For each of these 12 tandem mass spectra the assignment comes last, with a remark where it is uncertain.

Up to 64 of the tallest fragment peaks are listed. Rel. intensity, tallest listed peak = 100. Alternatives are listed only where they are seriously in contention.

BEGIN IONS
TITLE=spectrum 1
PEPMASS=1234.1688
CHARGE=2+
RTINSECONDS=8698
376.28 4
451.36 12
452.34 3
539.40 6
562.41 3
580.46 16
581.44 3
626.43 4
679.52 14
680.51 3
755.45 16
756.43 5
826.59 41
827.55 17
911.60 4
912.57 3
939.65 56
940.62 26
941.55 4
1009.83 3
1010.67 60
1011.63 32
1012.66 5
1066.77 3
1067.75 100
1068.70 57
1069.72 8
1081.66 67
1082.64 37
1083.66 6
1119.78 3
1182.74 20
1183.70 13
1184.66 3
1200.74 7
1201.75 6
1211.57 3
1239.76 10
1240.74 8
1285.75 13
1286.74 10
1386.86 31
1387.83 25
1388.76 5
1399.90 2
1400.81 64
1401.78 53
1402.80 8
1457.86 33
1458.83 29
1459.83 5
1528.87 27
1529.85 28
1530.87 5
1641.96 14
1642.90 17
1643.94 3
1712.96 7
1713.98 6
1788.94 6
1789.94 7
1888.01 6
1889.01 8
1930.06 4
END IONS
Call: no peptide assigned

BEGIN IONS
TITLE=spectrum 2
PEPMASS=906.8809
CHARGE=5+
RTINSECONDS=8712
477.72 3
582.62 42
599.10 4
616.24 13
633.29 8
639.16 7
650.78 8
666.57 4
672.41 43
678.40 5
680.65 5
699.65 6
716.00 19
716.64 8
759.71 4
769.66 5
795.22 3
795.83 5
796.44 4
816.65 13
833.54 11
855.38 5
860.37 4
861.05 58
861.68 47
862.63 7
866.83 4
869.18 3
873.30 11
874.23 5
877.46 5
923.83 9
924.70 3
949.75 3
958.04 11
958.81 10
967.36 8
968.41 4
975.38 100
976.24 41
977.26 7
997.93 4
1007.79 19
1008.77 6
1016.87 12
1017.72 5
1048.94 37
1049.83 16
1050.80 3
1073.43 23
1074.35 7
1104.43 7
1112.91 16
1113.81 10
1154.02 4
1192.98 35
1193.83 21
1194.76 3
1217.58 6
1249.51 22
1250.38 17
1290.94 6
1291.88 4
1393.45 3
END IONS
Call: [TMTpro]-K[TMTpro]EMAQYASNITSVLC[Carbamidomethyl]QFPSQQIANILDSHAATLN[Deamidated]R via the M+1 peak, very low; else [TMTpro]-K[TMTpro]EMAQYASNITSVLC[Carbamidomethyl]QFPSQQIAN[Deamidated]ILDSHAATLNR via the M+1 peak, very low; else [TMTpro]-K[TMTpro]EMAQYASN[Deamidated]ITSVLC[Carbamidomethyl]QFPSQQIANILDSHAATLNR via the M+1 peak, very low; else [TMTpro]-K[TMTpro]EMAQYASNITSVLC[Carbamidomethyl]QFPSQ[Deamidated]QIANILDSHAATLNR via the M+1 peak, very low
Matched peaks (first sequence): y_18^2 975.38; y_18^3 650.78; y_19^2 1048.94; y_20^2 1112.91; y_21^2 1192.98; y_22^2 1249.51; y_22^3 833.54; y_25^2 1393.45; b_7^2 716.00; b_9^2 816.65; b_10^2 873.30; b_13^2 1016.87; b_14^2 1073.43

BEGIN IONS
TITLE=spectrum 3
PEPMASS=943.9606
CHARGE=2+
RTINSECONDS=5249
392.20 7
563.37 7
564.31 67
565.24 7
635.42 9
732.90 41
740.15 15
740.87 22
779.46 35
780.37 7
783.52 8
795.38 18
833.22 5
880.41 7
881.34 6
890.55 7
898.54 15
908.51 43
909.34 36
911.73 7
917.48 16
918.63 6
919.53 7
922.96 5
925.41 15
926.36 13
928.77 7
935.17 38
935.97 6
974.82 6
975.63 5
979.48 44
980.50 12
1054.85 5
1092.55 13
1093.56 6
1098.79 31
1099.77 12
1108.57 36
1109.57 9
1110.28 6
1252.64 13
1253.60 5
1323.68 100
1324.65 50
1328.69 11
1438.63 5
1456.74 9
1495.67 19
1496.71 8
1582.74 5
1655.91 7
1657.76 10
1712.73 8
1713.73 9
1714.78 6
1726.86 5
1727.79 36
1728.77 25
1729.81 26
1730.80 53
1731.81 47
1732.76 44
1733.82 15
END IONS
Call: no peptide assigned

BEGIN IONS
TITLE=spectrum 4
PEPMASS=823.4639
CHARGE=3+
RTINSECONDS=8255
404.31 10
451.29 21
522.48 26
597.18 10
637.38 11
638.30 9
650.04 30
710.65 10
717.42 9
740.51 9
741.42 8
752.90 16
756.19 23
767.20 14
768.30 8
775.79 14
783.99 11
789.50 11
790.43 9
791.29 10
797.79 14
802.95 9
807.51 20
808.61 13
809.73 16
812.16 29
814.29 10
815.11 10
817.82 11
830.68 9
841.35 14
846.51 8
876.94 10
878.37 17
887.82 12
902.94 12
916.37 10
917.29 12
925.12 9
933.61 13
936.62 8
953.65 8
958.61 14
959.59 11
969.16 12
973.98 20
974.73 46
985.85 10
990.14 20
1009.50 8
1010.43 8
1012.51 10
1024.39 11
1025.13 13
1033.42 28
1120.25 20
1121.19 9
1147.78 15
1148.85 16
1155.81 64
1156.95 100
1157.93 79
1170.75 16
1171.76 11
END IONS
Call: [TMTpro]-VQANLGAPDINIEGLDAK[TMTpro] with a sodium ion in place of a proton (+21.982 Da); the site is not settled, fairly high
Matched peaks: y_1 451.29; y_2 522.48; y_3 637.38; y_5 807.51; y_9^2 650.04; y_15^2 933.61; y_16^2 969.16; b_1 404.31; b_4 717.42; b_9 1170.75; b_16^2 973.98; b_17^2 1009.50; y_5-H2O 789.50; b_12^2 or y_11^2 756.19; y_6 or b_7 958.61; precursor-H2O^3 817.82; y_5 isotope 808.61; b_9 isotope 1171.76

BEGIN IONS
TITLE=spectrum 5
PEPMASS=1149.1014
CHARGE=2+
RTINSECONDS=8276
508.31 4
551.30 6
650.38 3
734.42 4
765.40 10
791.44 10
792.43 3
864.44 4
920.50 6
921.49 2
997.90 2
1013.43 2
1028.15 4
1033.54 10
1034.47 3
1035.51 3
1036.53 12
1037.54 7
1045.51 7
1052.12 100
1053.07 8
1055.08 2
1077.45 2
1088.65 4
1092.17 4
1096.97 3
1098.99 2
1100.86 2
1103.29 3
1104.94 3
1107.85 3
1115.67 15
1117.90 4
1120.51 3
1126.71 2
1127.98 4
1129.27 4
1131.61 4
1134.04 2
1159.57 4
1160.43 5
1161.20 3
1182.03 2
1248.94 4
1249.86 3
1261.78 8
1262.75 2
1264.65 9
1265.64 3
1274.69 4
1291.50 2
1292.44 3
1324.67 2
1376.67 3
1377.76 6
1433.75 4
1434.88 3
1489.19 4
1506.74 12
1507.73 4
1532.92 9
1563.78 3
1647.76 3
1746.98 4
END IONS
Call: [TMTpro]-MDVN[Deamidated]VGDIDIEGPEGK[TMTpro], high
Mods: a TMTpro tag on the N-terminus, deamidation on N4 and a TMTpro tag on K16
Matched peaks: y_2 508.31; y_4 734.42; y_5 791.44; y_6 920.50; y_7 1033.54; y_9 1261.78; y_10 1376.67; y_11 1433.75; y_12 1532.92; y_13 1647.76; y_14 1746.98; b_2 551.30; b_3 650.38; b_4 765.40; b_5 864.44; b_6 921.49; b_7 1036.53; b_9 1264.65; b_10 1377.76; b_11 1506.74; b_12 1563.78; y_5 isotope 792.43; y_7 isotope 1034.47; b_7 isotope 1037.54; y_9 isotope 1262.75; b_9 isotope 1265.64; y_11 isotope 1434.88; b_11 isotope 1507.73

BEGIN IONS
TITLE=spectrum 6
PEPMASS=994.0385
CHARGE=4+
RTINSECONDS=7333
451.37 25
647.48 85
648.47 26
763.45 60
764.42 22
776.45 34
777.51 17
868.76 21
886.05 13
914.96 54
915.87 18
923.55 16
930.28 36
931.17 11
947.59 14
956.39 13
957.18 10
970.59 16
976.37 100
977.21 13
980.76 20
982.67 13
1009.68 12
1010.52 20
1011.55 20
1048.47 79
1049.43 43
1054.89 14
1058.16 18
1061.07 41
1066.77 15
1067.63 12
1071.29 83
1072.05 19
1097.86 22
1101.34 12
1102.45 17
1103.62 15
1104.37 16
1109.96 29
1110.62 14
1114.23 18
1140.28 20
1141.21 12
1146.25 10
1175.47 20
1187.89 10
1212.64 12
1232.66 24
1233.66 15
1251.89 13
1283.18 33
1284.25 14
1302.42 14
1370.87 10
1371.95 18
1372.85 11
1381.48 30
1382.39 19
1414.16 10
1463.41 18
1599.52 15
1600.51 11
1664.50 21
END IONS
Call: [TMTpro]-GSVSQPSTPSPPK[TMTpro]PTGIFQTSAN[Deamidated]SSFEPVK[TMTpro], medium; else [TMTpro]-GSVSQPSTPSPPK[TMTpro]PTGIFQTSANSSFEPVK[TMTpro] via the M+1 peak, very low
Matched peaks (first sequence): y_1 451.37; y_3 647.48; y_4 776.45; y_5 923.55; y_6 1010.52; y_8 1212.64; y_10 1370.87; y_20^3 914.96; y_22^2 1463.41; y_25^3 1071.29; b_5 763.45; b_7 947.59; b_10 1232.66; b_13^2 930.28; b_17^2 1114.23; b_18^2 1187.89; b_19^2 1251.89; b_20^2 1302.42; b_22^2 1381.48; b_26^2 1599.52; y_16^2 or y_23^3 1009.68; b_8 or b_16-H2O^2 1048.47; y_3 isotope 648.47; b_5 isotope 764.42; y_4 isotope 777.51; b_10 isotope 1233.66

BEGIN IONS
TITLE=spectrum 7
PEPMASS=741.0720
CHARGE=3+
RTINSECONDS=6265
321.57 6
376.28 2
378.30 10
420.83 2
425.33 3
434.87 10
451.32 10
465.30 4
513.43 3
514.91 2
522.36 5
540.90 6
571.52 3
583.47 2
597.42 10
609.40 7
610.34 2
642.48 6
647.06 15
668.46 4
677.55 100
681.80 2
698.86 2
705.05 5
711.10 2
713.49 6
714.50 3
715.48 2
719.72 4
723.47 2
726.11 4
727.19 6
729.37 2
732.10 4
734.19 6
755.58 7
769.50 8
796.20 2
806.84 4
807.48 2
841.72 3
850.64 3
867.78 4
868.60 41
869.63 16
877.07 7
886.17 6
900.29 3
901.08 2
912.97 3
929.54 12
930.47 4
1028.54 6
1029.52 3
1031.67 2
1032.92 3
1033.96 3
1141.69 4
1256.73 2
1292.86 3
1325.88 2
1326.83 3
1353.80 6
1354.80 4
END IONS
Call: [TMTpro]-AHEILPN[Deamidated]LVC[Carbamidomethyl]C[Carbamidomethyl]SAK[TMTpro], high
Mods: a TMTpro tag on the N-terminus, deamidation on N7, carbamidomethylation on C10, carbamidomethylation on C11 and a TMTpro tag on K14
Matched peaks: y_1 451.32; y_2 522.36; y_3 609.40; y_4 769.50; y_5 929.54; y_6 1028.54; y_7 1141.69; y_7^2 571.52; y_8 1256.73; y_9 1353.80; y_9^2 677.55; y_10^2 734.19; b_1 376.28; b_2 513.43; b_3 642.48; b_4 755.58; b_4^2 378.30; b_5 868.60; b_5^2 434.87; b_7^2 540.90; b_8^2 597.42; b_9 1292.86; b_9^2 647.06; b_10^2 727.19; b_13^2 886.17; y_3 isotope 610.34; b_5 isotope 869.63; y_5 isotope 930.47; y_6 isotope 1029.52; y_9 isotope 1354.80

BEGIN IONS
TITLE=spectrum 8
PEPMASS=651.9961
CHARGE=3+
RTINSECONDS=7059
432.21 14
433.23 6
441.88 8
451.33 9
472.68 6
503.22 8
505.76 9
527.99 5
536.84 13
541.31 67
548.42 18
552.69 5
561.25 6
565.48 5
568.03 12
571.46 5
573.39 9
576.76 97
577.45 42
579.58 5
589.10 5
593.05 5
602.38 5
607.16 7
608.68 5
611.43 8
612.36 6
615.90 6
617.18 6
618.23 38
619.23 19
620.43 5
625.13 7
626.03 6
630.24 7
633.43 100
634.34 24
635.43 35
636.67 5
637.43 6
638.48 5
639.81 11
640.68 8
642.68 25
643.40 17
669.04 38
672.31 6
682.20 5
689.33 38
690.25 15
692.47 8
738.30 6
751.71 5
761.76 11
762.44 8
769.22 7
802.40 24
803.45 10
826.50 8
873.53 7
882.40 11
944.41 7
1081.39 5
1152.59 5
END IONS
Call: [TMTpro]-QC[Trioxidation]ANLQAAIADAEQR, medium
Matched peaks: y_3 432.21; y_4 503.22; y_5 618.23; y_6 689.33; y_7 802.40; y_8 873.53; y_9 944.41; y_9^2 472.68; y_10^2 536.84; b_5 882.40; b_5^2 441.88; b_6^2 505.76; b_7^2 541.31; b_8 1152.59; b_8^2 576.76; b_9^2 633.43; b_10^2 669.04; b_13^2 826.50; y_6-NH3 672.31; b_8-H2O^2 568.03; b_12^2 or y_14^2 761.76; y_5 isotope 619.23; y_6 isotope 690.25; y_7 isotope 803.45

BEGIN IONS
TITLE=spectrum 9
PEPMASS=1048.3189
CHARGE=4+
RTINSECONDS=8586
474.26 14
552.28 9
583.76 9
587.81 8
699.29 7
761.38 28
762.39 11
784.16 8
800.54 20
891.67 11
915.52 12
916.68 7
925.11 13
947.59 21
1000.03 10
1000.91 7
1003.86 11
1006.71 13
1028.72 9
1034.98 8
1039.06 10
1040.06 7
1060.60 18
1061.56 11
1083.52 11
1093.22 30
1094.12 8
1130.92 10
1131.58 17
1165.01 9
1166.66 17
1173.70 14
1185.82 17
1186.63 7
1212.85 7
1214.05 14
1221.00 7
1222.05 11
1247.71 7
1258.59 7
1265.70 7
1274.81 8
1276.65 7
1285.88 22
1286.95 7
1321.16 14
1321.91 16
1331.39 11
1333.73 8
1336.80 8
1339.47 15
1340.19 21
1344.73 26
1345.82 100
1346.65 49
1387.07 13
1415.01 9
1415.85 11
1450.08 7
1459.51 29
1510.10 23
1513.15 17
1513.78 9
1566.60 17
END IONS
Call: [TMTpro]-INTQWLLTSGTTEANAWK[TMTpro]STLVGH[Carbamidomethyl]DTFTK[TMTpro], medium
Matched peaks: y_2 552.28; y_3 699.29; y_4 800.54; y_5 915.52; y_7 1166.66; y_8 1265.70; y_11^2 784.16; y_13^2 1093.22; y_15^2 1185.82; y_17^2 1285.88; y_19^2 1387.07; y_19^3 925.11; y_22^3 1006.71; y_28^3 1258.59; b_4 761.38; b_5 947.59; b_6 1060.60; b_7 1173.70; b_8 1274.81; b_16^2 1003.86; b_22^2 1513.15; y_8-H2O 1247.71; y_17-H2O^2 1276.65; b_9-NH3 1344.73; a_9 1333.73; b_4 isotope 762.39; y_5 isotope 916.68; b_6 isotope 1061.56

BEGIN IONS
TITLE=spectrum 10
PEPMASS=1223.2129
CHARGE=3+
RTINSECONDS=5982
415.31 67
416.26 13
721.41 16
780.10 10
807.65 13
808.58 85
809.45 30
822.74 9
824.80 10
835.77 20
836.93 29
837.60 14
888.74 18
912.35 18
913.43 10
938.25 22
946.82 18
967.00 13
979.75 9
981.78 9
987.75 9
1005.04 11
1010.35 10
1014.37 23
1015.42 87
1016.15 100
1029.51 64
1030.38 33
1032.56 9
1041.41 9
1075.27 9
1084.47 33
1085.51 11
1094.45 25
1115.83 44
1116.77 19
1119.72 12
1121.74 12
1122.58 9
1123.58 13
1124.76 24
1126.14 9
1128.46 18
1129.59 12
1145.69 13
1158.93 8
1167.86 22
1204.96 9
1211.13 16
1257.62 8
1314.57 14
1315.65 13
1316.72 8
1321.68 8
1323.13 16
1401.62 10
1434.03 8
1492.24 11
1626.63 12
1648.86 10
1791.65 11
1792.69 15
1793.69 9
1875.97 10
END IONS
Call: [TMTpro]-TDEAPQ[Deamidated]GAAASSSVAGAVGMTTSGESESDDSEM[Oxidation]GR via the M+1 peak, medium; else [TMTpro]-TDEAPQGAAASSSVAGAVGMTTSGESESDDSEM[Oxidation]GR via the M+2 peak, very low
Matched peaks (first sequence): y_8 912.35; y_9 1041.41; y_10 1128.46; y_11 1257.62; y_12 1314.57; y_13 1401.62; y_17 1791.65; y_19^2 981.78; y_20^2 1010.35; b_4 721.41; b_15 1648.86; b_18 1875.97; b_19^2 967.00; b_20^2 1032.56; y_28-H2O^2 1323.13; b_22-H2O^2 1124.76; y_8 isotope 913.43; y_10 isotope 1129.59; y_12 isotope 1315.65; y_17 isotope 1792.69

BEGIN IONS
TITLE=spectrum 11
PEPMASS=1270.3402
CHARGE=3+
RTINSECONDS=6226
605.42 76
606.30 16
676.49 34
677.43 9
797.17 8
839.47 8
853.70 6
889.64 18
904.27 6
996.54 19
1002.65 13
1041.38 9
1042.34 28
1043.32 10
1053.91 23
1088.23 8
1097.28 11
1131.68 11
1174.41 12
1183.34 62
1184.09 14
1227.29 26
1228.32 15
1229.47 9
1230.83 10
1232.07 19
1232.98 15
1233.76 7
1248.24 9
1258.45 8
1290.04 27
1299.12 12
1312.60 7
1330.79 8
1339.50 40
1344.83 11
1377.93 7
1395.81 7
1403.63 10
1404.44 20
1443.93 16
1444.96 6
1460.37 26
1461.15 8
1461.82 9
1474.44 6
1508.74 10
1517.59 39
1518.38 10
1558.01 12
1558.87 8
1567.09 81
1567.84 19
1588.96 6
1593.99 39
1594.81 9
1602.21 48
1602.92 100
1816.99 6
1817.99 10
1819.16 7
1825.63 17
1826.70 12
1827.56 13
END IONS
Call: [TMTpro]-NHK[TMTpro]EEMSQLTGQN[Deamidated]SGDVNVEINVAPGK[TMTpro], low; else [TMTpro]-NHK[TMTpro]EEMSQLTGQNSGDVNVEINVAPGK[TMTpro] via the M+1 peak, very low; else [TMTpro]-NHK[TMTpro]EEMSQ[Deamidated]LTGQNSGDVNVEINVAPGK[TMTpro], very low; else [TMTpro]-N[Deamidated]HK[TMTpro]EEMSQLTGQNSGDVNVEINVAPGK[TMTpro], very low
Matched peaks (first sequence): y_3 605.42; y_4 676.49; y_6 889.64; y_7 1002.65; y_8 1131.68; y_9 1230.83; y_10 1344.83; y_11 1443.93; y_15 1817.99; b_6 1377.93; b_8^2 797.17; b_9^2 853.70; b_10^2 904.27; b_12^2 996.54; b_13^2 1053.91; b_16^2 1183.34; b_18^2 1290.04; b_19^2 1339.50; b_20^2 1404.44; b_22^2 1517.59; b_23^2 1567.09; b_24^2 1602.92; b_19-H2O^2 1330.79; b_22-H2O^2 1508.74; b_24-H2O^2 1593.99; y_3 isotope 606.30; y_4 isotope 677.43; y_11 isotope 1444.96; y_15 isotope 1819.16

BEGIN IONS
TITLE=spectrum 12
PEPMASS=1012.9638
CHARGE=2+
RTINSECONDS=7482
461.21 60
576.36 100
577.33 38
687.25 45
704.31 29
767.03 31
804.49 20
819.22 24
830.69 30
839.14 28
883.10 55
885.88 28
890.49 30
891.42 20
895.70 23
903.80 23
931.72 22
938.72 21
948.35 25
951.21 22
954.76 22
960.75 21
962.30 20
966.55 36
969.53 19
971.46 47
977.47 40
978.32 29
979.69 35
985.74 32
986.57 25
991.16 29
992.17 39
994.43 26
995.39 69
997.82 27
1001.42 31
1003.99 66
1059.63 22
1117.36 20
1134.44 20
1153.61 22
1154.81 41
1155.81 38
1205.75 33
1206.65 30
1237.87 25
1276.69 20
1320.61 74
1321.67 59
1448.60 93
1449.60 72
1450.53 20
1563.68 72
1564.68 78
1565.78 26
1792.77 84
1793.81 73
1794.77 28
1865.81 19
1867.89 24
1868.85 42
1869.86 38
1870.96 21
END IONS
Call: [TMTpro]-GVDWQWEDQ[Deamidated]DGGNGR via the M+1 peak, medium; else [TMTpro]-GVDWQWEDQDGGN[Deamidated]GR via the M+1 peak, very low
Matched peaks (first sequence): y_7 704.31; y_8 819.22; y_9 948.35; y_10 1134.44; y_12 1448.60; y_13 1563.68; b_2 461.21; b_3 576.36; b_5 890.49; b_8 1320.61; b_10 1564.68; b_13 1792.77; y_10-NH3 1117.36; b_6-NH3 1059.63; b_3 isotope 577.33; b_5 isotope 891.42; b_8 isotope 1321.67; b_10 isotope 1565.78; b_13 isotope 1793.81

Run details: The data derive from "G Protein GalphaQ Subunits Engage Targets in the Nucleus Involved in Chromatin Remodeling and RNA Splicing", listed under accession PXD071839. The sample comes from Homo sapiens. Protein cleavage by trypsin. Tandem mass spectra were obtained on Orbitrap Fusion by means of CID fragmentation. Fragment m/z values are accurate only to about 0.5.